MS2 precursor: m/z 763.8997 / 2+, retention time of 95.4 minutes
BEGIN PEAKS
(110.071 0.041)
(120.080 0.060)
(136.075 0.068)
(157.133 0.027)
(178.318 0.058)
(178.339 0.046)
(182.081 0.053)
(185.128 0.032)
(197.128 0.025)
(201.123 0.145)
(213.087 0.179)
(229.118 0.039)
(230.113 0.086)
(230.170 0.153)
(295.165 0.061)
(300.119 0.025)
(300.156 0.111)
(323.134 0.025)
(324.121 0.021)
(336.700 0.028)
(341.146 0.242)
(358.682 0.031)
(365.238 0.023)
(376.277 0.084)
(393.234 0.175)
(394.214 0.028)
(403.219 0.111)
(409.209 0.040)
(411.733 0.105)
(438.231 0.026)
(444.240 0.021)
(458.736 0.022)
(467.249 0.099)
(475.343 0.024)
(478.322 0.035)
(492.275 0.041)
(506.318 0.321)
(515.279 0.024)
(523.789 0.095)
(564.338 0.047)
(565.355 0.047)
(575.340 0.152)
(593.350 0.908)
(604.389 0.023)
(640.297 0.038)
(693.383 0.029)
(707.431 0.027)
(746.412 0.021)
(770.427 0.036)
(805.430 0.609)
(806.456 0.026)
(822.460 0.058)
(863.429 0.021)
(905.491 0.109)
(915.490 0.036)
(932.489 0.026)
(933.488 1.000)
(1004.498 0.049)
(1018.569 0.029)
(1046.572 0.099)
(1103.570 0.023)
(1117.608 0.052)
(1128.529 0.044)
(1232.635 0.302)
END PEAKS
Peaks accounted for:
933.49 → b6
593.35 → b3
805.43 → b5
506.32 → b2
1232.64 → b9
341.15 → internal PDQ
213.09 → internal PD
393.23 → b1
230.17 → cleaved tag
575.34 → b3-H2O
201.12 → internal IS
300.16 → internal LAD
905.49 → a6
1046.57 → b7
136.08 → imm Y
295.17 → y2
182.08 → y1
1117.61 → b8
565.36 → a3
229.12 → internal DL
640.30 → internal PDQLAD
478.32 → a2
185.13 → internal LA
157.13 → internal LA-CO
300.12 → internal SPD
365.24 → a1
Putative peptide: (tmt)-YISPDQLADLY (confidence 99%)
PTMs: a TMT 6/10/11-plex tag on the N-terminus
Monoisotopic mass: 1525.7867 Da
Precursor mass error: -1.2 ppm
Explained intensity: 75%
Backbone bonds with an ion: 9 of 10
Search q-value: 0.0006
Source protein: Alpha-enolase (ENO1, P06733)
Species: Homo sapiens
Observed mass: 1525.785 Da
Residues the ladder does not order: P4-D5

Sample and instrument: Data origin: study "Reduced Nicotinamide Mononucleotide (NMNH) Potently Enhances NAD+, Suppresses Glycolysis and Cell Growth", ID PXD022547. The specimen is from Homo sapiens. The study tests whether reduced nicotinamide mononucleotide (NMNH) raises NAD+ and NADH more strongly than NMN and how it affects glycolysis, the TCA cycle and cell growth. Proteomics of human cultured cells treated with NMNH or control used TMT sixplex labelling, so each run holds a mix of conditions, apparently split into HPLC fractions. Sample conditions: material: cultured cells. For digestion, trypsin was used. Run on Orbitrap Fusion Lumos, fragmented with HCD.